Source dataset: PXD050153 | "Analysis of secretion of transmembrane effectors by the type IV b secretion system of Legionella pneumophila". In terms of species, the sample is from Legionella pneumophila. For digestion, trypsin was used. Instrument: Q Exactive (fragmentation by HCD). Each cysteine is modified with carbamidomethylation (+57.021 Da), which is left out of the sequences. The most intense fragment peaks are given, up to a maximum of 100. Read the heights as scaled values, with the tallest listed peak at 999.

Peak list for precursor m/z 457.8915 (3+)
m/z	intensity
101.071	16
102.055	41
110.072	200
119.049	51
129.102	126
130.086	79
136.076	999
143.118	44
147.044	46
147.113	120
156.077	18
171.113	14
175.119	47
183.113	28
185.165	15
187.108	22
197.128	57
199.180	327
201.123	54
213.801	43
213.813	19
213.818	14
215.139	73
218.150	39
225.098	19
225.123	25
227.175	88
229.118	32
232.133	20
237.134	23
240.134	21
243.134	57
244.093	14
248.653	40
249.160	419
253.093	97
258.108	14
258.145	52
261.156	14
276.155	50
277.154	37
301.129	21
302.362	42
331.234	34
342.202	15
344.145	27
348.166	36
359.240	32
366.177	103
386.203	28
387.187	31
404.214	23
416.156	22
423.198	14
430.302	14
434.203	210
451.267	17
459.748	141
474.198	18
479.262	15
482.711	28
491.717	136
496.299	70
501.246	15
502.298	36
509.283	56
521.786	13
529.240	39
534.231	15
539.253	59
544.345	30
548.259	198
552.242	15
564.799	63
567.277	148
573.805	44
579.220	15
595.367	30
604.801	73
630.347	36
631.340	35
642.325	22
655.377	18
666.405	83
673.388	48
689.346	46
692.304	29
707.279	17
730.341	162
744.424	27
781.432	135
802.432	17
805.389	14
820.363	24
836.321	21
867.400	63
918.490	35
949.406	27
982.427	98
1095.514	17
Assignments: y1 = 147.113, y2 = 276.155, y3 = 404.214, y4 = 567.277, y5 = 730.341, y6 = 867.400, y6++ = 434.203, y7 = 982.427, y7++ = 491.717, y8 = 1095.514, y8++ = 548.259, y9++ = 604.801, b2 = 277.154, b5 = 642.325, b6 = 805.389, y1-H2O = 129.102, y1-NH3 = 130.086, y2-H2O = 258.145, y3-H2O = 386.203, y3-NH3 = 387.187, y7-H2O++ = 482.711, y8-H2O++ = 539.253, a2 = 249.160, internal ID-CO = 201.123, internal DH-CO = 225.098, internal ID = 229.118, internal DH = 253.093, internal QE = 258.108, internal HY = 301.129, internal IID = 342.202, internal IDH = 366.177, internal DHY = 416.156, internal IIDH = 479.262, internal IDHY = 529.240, internal DHYY = 579.220, immonium Q = 101.071, immonium E = 102.055, immonium H = 110.072, immonium Y = 136.076
Candidate sequences:
1) YIIDHYYQEK - 99%
Mods: none
Formula: C65H90N14O19
Precursor mass error: +1.5 ppm
Matched intensity: 61%
Backbone bonds with an ion: 9 of 9
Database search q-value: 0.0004
Observed mass: 1370.653 Da
Probable second peptide in the scan: LLEVHDAVHAIR/3 at m/z 458.26, with y1 = 175.119, b2 = 227.175, y3 = 359.240, y4 = 496.299, y5 = 595.367, y6 = 666.405, y7 = 781.432, y8 = 918.490